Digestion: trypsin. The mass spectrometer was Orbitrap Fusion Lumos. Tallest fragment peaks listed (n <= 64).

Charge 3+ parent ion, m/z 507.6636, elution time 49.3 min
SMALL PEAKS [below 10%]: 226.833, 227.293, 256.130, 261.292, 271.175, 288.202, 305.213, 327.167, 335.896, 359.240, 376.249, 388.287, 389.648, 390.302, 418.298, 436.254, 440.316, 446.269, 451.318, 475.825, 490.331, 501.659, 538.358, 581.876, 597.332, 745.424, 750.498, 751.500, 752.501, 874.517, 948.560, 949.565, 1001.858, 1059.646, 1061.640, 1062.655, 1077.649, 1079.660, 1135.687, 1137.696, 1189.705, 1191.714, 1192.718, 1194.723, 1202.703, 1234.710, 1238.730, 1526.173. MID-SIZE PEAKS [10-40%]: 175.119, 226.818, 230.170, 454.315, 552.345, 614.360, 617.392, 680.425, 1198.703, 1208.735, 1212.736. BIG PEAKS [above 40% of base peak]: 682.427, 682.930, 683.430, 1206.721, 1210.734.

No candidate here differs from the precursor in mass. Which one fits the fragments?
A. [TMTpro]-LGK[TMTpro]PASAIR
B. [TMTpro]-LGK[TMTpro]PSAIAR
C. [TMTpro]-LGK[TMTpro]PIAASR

The answer is [TMTpro]-LGK[TMTpro]PASAIR, option A.

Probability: 99%
Peak annotations: y1 = 175.119; y2-NH3 = 271.175; y2 = 288.202; intact tag = 305.213; y3 = 359.240; a1 = 390.302; b1 = 418.298; y4 = 446.269; b3²⁺ = 454.315; precursor-H2O³⁺ = 501.659; b5²⁺ = 538.358; y8²⁺ = 552.345; b6²⁺ = 581.876; y6-NH3 = 597.332; y6 = 614.360; b7²⁺ = 617.392